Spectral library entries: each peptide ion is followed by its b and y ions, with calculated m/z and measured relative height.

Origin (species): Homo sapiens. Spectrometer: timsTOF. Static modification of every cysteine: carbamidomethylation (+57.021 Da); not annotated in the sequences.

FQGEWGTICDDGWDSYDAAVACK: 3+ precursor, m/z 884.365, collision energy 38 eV
276.134(25) b2
307.143(49) y2
333.156(15) b3
378.181(85) y3
462.198(51) b4
477.249(45) y4
492.726(44) y9++
548.286(100) y5
550.240(56) y10++
619.323(33) y6
643.280(31) y11++
648.278(48) b5
671.790(35) y12++
705.299(45) b6
734.350(79) y7
786.817(16) y14++
806.347(40) b7
866.833(29) y15++
897.413(39) y8
919.431(31) b8
973.898(20) y17++
984.445(33) y9
1002.409(33) y18++
1079.462(21) b9
1095.449(30) y19++
1099.472(74) y10
1188.481(41) y21++
1194.488(22) b10
1252.510(28) y22++
1285.552(43) y11
1309.515(27) b11
1342.573(20) y12
1366.537(44) b12
1552.616(29) b13

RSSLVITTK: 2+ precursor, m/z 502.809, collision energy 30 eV
248.160(42) y2
331.172(37) b3
349.208(21) y3
444.257(29) b4
462.292(18) y4
543.325(77) b5
656.409(83) b6
674.445(16) y6
757.457(100) b7
761.477(25) y7
848.509(28) y8
858.504(49) b8

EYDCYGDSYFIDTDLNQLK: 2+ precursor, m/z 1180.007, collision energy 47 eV
260.197(100) y2
408.140(44) b3
502.298(31) y4
568.171(57) b4
615.382(30) y5
730.409(36) y6
731.234(49) b5
788.256(40) b6
831.457(43) y7
903.283(29) b7
946.484(64) y8
990.315(57) b8
1059.568(40) y9
1153.378(65) b9
1206.636(39) y10
1300.446(30) b10
1369.700(29) y11
1413.530(42) b11
1456.732(25) y12
1528.557(31) b12
1628.780(30) y14

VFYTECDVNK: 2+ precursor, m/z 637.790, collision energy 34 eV
410.207(54) b3
635.282(56) y5
764.324(77) y6
865.372(95) y7
1014.424(100) b8
1028.435(99) y8
1175.504(30) y9

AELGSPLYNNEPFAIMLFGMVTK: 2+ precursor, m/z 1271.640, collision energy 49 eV
555.277(78) b6
668.361(88) b7
682.359(48) y6
795.443(63) y7
945.468(53) b9
1039.568(66) y9
1059.510(97) b10
1616.796(100) b15

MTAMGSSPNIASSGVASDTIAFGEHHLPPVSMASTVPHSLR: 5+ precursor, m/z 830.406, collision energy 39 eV
233.095(51) b2
288.203(19) y2
304.133(38) b3
305.177(73) y5++
435.173(46) b4
448.751(100) y8++
484.270(67) y9++
512.294(41) y4
549.790(35) y10++
579.227(25) b6
593.306(49) y11++
609.347(92) y5
666.259(30) b7
691.366(69) y13++
708.415(37) y6
739.893(61) y14++
796.435(59) y15++
809.463(52) y7
864.964(22) y16++
877.354(88) b9
896.495(17) y8
933.494(73) y17++
967.532(40) y9
990.438(35) b10
998.015(84) y18++
1026.526(56) y19++
1061.475(31) b11
1098.572(15) y10
1100.060(46) y20++
1135.579(44) y21++
1148.507(45) b12
1185.604(47) y11
1192.121(46) y22++
1284.673(17) y12
1292.561(18) b14
1300.158(21) y24++
1343.674(34) y25++
1379.193(29) y26++
1457.237(27) y28++
1478.778(22) y14